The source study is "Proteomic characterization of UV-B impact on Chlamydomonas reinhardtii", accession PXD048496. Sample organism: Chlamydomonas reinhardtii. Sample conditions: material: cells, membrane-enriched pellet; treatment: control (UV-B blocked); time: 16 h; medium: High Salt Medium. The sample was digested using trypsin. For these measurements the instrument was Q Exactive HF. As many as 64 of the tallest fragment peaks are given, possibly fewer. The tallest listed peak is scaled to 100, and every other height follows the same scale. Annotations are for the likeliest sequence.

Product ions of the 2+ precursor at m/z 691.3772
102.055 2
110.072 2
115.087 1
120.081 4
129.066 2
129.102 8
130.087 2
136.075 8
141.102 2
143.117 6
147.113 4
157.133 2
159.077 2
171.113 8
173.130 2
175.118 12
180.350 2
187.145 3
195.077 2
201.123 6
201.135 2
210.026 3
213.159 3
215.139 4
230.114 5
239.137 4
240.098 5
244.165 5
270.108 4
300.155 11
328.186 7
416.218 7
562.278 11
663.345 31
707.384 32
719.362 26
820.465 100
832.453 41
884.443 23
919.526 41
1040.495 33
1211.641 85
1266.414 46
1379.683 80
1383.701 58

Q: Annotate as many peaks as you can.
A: y1 (175.118), y5 (707.384), y6 (820.465), y7 (919.526), y9 (1211.641), b2 (171.113), b3 (300.155), a2 (143.117), int VL (213.159), immonium E (102.055), immonium F (120.081), immonium Y (136.075)

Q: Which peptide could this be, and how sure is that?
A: AVEYVLKEQFR, near certain, 99%

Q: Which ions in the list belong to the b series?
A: b2 and b3.

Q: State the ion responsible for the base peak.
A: mz=820.465; ion=y6; description=the last 6 residues (LKEQFR), charge 1+

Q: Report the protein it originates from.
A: Adenylosuccinate lyase (CHLRE_13g565450v5, A0A2K3CZ88), residues 158 to 168 (shared; other genes: 1).